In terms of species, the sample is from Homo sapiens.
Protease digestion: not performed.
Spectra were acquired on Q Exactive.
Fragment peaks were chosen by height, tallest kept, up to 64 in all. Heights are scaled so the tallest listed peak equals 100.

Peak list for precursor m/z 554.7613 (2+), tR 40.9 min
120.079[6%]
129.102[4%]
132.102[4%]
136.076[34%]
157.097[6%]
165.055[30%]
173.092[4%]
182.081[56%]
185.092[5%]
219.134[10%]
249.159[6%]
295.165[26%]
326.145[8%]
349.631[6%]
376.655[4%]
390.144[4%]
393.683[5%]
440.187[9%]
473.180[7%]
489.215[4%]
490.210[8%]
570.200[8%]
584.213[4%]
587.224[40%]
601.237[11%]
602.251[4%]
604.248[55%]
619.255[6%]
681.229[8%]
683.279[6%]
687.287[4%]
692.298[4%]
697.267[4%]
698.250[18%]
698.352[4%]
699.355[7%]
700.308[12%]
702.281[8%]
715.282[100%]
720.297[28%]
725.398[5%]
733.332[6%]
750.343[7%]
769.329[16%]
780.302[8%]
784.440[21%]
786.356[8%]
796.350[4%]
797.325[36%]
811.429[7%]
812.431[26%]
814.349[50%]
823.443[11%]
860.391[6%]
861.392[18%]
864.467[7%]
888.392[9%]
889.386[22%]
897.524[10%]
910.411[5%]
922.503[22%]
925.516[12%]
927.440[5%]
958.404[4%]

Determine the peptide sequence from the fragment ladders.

From precursor m/z 554.7613 and charge 2+, the neutral mass comes to 1107.508 Da.

We read the b series from the N-terminus, starting from a proton (1.007):
b? 326.145: +325.138 = an unassigned stretch
b? 440.187: +114.042 = N
b? 587.224: +147.037 = M(+15.99)
b? 715.282: +128.058 = Q
b? 814.349: +99.067 = V
b? 927.440: +113.091 = L/I
(MH+ - H2O) less the final b ion: 163.06 = Y

So far the sequence reads [gap 325.138]NM[Oxidation]QVLY, with masses in place of the unread parts. Read L as L or I.

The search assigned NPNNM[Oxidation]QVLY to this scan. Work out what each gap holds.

NPN weighs 325.139, for the gap of 325.138.
Peptide mass: 1107.502 Da (calculated).

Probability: 99%
Peak annotations: 136.076 = immonium Y | 182.081 = y1+ | 295.165 = y2+ | 326.145 = b3+ | 390.144 = int NM[Oxidation]Q | 440.187 = b4+ | 473.180 = int PNNM[Oxidation] | 489.215 = int NM[Oxidation]QV | 570.200 = b5-NH3+ | 587.224 = b5+ | 601.237 = int PNNM[Oxidation]Q | 687.287 = a6+ | 697.267 = b6-H2O+ | 698.250 = b6-NH3+ | 700.308 = int PNNM[Oxidation]QV | 715.282 = b6+ | 786.356 = a7+ | 797.325 = b7-NH3+ | 814.349 = b7+ | 910.411 = b8-NH3+ | 927.440 = b8+